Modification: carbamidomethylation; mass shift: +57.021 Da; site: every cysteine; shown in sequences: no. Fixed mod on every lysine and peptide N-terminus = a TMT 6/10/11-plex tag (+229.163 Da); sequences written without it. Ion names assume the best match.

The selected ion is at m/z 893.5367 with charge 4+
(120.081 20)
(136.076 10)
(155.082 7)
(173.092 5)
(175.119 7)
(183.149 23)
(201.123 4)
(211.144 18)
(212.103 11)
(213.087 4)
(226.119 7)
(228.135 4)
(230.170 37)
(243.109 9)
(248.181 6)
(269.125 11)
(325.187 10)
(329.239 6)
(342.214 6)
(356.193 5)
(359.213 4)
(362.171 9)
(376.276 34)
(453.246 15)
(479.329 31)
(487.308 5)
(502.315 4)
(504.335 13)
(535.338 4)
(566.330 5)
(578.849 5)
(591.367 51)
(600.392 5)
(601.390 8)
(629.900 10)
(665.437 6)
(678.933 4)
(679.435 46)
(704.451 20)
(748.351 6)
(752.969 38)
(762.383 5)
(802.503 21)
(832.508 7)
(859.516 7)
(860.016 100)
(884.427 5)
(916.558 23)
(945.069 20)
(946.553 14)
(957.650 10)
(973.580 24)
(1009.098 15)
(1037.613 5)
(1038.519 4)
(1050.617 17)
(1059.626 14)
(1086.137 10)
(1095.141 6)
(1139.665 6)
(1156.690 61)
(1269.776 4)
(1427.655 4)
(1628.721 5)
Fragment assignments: [(120.081, "Imm-F"), (155.082, "int AT-H2O"), (173.092, "int AT"), (183.149, "int LP-CO"), (201.123, "int IS"), (211.144, "int LP"), (228.135, "int IN"), (230.170, "cleaved tag"), (243.109, "int NQ"), (325.187, "int PIN"), (329.239, "b1"), (356.193, "int INQ"), (362.171, "int FVD"), (376.276, "y1"), (453.246, "int PINQ"), (479.329, "b5++"), (487.308, "b3"), (504.335, "y2"), (566.330, "int PINQI"), (578.849, "y8++"), (591.367, "y3"), (600.392, "b4"), (601.390, "b7++"), (629.900, "b8++"), (679.435, "b9++"), (704.451, "y4"), (752.969, "b10++"), (802.503, "b11++"), (832.508, "y5"), (860.016, "b12++"), (916.558, "b13++"), (945.069, "b14++"), (946.553, "y6"), (957.650, "b5"), (973.580, "b15++"), (1009.098, "b16++"), (1050.617, "b17-H2O++"), (1086.137, "b18-H2O++"), (1095.141, "b18++"), (1139.665, "y8-NH3"), (1156.690, "y8"), (1269.776, "y9")]
Best hit: VTGLKPFGVFVDLGGATALLPINQISQK
Estimated probability: 0.99
Mods: only the fixed ones
Elemental formula: C158[13C]12H279N36[15N]3O43
Intensity explained: 85%
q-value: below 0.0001
Precursor neutral mass: 3570.118 Da
Residues the ladder does not order: T2-G3, P6-F7, T17-A18, P21-I22

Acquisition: The analysed material came from Synechococcus elongatus PCC 7942 = FACHB-805. Recorded for this sample: strain: PCC 7942. The proteins were cleaved with trypsin. Instrument | Q Exactive HF.